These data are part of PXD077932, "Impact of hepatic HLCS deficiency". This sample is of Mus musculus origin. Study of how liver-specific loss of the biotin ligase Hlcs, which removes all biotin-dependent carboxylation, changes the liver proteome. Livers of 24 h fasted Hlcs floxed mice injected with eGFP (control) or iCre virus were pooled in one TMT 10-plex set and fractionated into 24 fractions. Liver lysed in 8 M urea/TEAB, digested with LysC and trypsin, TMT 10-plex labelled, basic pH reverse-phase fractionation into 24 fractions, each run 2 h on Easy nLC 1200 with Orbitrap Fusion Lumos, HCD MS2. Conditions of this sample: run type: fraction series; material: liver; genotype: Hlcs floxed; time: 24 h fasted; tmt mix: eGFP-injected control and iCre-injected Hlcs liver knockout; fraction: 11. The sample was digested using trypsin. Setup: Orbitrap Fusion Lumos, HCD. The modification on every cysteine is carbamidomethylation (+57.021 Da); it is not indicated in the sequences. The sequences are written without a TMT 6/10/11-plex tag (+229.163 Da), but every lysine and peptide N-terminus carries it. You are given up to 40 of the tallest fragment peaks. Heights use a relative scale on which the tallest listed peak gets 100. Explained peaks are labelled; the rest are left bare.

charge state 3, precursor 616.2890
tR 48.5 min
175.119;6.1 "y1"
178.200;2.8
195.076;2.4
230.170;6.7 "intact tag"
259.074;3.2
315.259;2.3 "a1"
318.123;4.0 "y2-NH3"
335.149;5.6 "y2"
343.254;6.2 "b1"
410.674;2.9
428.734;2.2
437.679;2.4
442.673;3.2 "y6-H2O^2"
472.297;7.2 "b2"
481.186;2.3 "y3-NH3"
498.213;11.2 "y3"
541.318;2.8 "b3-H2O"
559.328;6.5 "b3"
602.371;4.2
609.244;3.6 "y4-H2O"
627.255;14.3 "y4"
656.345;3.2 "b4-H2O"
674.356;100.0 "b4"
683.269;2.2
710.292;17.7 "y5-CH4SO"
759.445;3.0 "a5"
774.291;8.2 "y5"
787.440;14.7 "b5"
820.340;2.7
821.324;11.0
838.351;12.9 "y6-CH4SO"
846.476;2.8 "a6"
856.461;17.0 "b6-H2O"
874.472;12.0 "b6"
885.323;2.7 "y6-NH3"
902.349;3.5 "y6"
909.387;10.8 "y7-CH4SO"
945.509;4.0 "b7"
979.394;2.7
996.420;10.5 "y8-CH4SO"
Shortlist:
1. LESDISAQM(+15.99)EYCR (very strong)
Modifications: oxidation on M9 | Formula: C73[13C]4H124N19[15N]O28S2 | Mass error: +0.6 ppm | Intensity explained: 89% | Protein: Fibrinogen beta chain (Fgb, Q8K0E8) | Precursor neutral mass: 1845.845 Da